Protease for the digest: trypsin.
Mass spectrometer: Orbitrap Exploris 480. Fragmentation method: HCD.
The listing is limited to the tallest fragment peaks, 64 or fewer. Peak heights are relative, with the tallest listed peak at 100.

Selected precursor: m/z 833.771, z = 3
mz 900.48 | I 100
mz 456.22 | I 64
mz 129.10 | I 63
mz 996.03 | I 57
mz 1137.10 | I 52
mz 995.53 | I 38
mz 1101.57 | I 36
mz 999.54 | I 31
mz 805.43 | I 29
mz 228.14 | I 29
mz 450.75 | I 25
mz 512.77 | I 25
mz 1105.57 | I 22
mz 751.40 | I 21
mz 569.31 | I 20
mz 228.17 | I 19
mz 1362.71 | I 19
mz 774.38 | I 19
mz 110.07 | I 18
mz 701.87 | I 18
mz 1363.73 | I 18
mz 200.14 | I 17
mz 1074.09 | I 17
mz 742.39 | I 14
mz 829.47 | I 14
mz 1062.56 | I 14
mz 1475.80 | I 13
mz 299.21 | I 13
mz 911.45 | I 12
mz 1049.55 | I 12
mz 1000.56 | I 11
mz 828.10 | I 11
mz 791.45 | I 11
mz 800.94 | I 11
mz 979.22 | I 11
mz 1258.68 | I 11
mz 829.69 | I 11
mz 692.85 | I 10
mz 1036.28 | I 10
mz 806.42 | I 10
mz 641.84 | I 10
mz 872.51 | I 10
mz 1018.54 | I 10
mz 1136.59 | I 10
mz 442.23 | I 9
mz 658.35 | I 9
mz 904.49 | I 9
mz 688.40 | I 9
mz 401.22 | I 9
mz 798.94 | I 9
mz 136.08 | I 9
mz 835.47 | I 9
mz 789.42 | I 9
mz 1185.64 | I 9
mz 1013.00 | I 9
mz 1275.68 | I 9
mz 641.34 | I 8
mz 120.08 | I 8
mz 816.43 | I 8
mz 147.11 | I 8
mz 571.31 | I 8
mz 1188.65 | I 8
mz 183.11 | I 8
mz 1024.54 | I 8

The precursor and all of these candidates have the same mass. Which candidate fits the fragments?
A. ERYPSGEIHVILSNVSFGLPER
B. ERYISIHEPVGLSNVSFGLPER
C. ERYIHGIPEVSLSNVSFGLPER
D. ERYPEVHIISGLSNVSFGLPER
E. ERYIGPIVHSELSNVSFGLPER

Best fit: D
Counting the matched b and y ions gives 8 for A, 10 for B, 8 for C, 17 for D and 9 for E.

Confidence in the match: good, 90%
Assigned peaks:
| m/z | ion |
|---|---|
| 110.07 | H immonium |
| 120.08 | F immonium |
| 136.08 | Y immonium |
| 401.22 | y3 |
| 456.22 | b7 2+ |
| 512.77 | b8 2+ |
| 569.31 | b9 2+ |
| 571.31 | y5 |
| 641.34 | b11 2+ |
| 641.84 | b11 2+ isotope |
| 774.38 | b6 |
| 789.42 | b14-H2O 2+ |
| 805.43 | y7 |
| 828.10 | p-NH3 3+ |
| 904.49 | y8 |
| 911.45 | b7 |
| 1018.54 | y9 |
| 1024.54 | b8 |
| 1105.57 | y10 |
| 1185.64 | y21 2+ |
| 1275.68 | y12 |
| 1362.71 | y13 |
| 1475.80 | y14 |